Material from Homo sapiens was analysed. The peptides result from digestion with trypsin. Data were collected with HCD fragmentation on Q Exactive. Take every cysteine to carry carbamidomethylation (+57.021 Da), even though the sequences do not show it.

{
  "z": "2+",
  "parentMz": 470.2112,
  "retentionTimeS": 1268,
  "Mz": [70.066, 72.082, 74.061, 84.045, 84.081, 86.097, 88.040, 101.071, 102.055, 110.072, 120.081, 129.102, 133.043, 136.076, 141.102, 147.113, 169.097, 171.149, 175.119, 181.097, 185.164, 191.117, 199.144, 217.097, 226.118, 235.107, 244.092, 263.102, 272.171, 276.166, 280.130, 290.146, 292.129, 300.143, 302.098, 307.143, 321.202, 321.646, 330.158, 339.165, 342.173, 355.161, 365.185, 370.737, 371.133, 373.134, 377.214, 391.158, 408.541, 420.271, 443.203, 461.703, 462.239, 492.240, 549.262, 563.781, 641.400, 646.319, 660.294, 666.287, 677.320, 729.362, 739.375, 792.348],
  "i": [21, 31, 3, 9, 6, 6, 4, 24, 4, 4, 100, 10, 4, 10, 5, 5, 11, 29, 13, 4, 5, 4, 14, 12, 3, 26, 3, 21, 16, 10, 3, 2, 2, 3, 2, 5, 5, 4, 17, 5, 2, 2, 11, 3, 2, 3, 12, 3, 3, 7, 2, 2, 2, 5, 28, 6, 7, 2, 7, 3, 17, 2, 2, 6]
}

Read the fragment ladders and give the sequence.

With m/z 470.2112 and charge 2+, the precursor has a neutral mass of 938.408 Da.

The y series goes from the C-terminus, and its starting value is water plus a proton (19.018):
y1 175.119: +156.101 = R
y2 276.166: +101.047 = T
y3 377.214: +101.048 = T
y4 492.240: +115.026 = D
y5 549.262: +57.022 = G
y6 677.320: +128.058 = Q
y7 792.348: +115.028 = D
Last y ion to MH+: 147.07 = F

The b series goes from the N-terminus, and its starting value is a proton (1.007):
b2 263.102: +262.095 = tentatively D + F, or M + M, order unknown
b3 391.158: +128.056 = Q

Sequence matched: FDQGDTTR (theoretical mass 938.409 Da).

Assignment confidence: 0.99
Matched peaks: 120.081 [Imm-F], 549.262 [y5], 235.107 [a2], 101.071 [Imm-Q], 263.102 [b2], 330.158 [y6-18^2+], 677.320 [y6], 175.119 [y1], 377.214 [y3], 276.166 [y2], 84.045 [Imm-Q-17], 660.294 [y6-17], 792.348 [y7], 492.240 [y4], 339.165 [y6^2+], 88.040 [Imm-D], 244.092 [internal DQ], 391.158 [b3], 74.061 [Imm-T], 461.703 [parent-17^2+]